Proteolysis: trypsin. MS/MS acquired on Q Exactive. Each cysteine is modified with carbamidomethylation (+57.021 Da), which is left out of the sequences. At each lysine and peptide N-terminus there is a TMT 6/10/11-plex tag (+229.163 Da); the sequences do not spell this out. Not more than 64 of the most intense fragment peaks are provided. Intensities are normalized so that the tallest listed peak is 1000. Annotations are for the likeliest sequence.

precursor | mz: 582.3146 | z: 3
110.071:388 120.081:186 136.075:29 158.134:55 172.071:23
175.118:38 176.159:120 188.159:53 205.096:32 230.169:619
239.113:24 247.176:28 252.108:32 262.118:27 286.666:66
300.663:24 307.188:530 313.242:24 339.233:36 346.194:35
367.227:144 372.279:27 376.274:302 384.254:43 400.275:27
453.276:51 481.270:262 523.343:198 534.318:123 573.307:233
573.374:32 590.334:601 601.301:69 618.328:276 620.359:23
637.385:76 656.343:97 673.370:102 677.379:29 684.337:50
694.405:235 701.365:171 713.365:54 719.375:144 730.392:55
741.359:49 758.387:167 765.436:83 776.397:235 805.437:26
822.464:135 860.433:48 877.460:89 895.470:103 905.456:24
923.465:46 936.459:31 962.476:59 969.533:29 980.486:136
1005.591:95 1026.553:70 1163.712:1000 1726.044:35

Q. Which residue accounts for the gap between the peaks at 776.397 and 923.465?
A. Between the peaks lies a gap of 147.068, matching phenylalanine (F), for which the residue mass is 147.068.

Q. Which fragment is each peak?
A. y1 = 376.27; y2 = 523.34; y3 = 637.39; y4 = 694.41; y5 = 765.44; y6 = 822.46; y7 = 969.53; y8 = 1026.55; b1 = 367.23; b2 = 481.27; b3 = 618.33; b4 = 719.38; b5 = 776.40; b6 = 923.47; b7 = 980.49; y3-NH3 = 620.36; y4-NH3 = 677.38; y6-NH3 = 805.44; b3-NH3 = 601.30; b3-H2O 2+ = 300.66; b4-H2O = 701.37; b5-H2O = 758.39; b6-H2O = 905.46; b7-H2O = 962.48; a1 = 339.23; a2 = 453.28; a3 = 590.33; a6 = 895.47; int(GN) = 172.07; int(GF) = 205.10; int(HT) = 239.11; int(NH) = 252.11; int(NF) = 262.12; imm(H) = 110.07; imm(F) = 120.08; cleaved tag = 230.17

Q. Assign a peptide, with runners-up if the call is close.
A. HNHTGFGAGNFK
Confidence in the match: almost certain
Lower-ranked matches: none found

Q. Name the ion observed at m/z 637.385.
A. Ion: y3. m/z: 637.385. Corresponds to the last 3 residues (NFK), charge 1+.

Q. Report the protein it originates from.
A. HNF-HNF class homeobox protein (Q0ZRG4), residues 846 to 857.

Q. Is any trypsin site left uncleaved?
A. No, none.